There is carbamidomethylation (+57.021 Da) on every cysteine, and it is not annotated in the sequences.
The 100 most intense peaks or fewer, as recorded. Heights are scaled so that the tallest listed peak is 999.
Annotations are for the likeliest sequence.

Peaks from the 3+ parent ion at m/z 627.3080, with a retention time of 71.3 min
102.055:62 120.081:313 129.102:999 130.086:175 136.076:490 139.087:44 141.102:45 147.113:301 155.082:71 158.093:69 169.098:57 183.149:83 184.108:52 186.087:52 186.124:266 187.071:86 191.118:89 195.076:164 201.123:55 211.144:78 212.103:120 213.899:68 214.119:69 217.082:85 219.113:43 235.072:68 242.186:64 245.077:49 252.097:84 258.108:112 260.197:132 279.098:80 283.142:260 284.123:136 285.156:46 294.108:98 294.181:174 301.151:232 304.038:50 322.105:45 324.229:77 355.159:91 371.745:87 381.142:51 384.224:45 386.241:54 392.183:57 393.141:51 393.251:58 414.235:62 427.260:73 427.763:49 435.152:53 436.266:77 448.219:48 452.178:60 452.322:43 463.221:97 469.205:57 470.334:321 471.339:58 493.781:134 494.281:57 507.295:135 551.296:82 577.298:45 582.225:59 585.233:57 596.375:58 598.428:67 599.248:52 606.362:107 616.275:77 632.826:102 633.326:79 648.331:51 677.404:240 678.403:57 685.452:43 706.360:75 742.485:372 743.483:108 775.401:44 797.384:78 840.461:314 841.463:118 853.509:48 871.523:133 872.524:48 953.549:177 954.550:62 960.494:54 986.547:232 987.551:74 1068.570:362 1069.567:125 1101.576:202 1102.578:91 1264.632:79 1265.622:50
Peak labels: imm. E at 102.055, imm. F at 120.081, y1-H2O at 129.102, y1-NH3 at 130.086, imm. Y at 136.076, y1 at 147.113, a2 at 184.108, b2-NH3 at 195.076, b2 at 212.103, y2-H2O at 242.186, b3-NH3 at 252.097, int GEA at 258.108, y2 at 260.197, int PGE at 284.123, int PIL at 324.229, int PGEA at 355.159, y7++ at 371.745, b4-NH3 at 381.142, y8-H2O++ at 427.260, y8-H2O++ isotope at 427.763, y8++ at 436.266, b5-NH3 at 452.178, y4-H2O at 452.322, b5 at 469.205, y4 at 470.334, y4 isotope at 471.339, y9++ at 493.781, y9++ isotope at 494.281, y10++ at 551.296, y5 at 598.428, b6-NH3 at 599.248, b6 at 616.275, y11++ at 632.826, y11++ isotope at 633.326, y6 at 685.452, y12++ at 706.360, y7 at 742.485, y7 isotope at 743.483, y14-H2O++ at 797.384, y8-H2O at 853.509, y8 at 871.523, y8 isotope at 872.524, y9 at 986.547, y9 isotope at 987.551, y10 at 1101.576, y10 isotope at 1102.578, y11 at 1264.632
Potential peptides:
1. NPGEAFYDN[Deamidated]EGSKPILK (0.99)
Calculated mass: 1878.9000 Da
Source protein: Multifunctional fusion protein (rpoB, A0ABN0B7Z4)
Position in protein: 1528-1544
Taxon: Helicobacter cinaedi

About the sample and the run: Species: Helicobacter cinaedi CCUG 18818 = ATCC BAA-847. Sample details: strain: ATCC BAA-847. Proteolysis was carried out with trypsin. Source instrument: Q Exactive HF.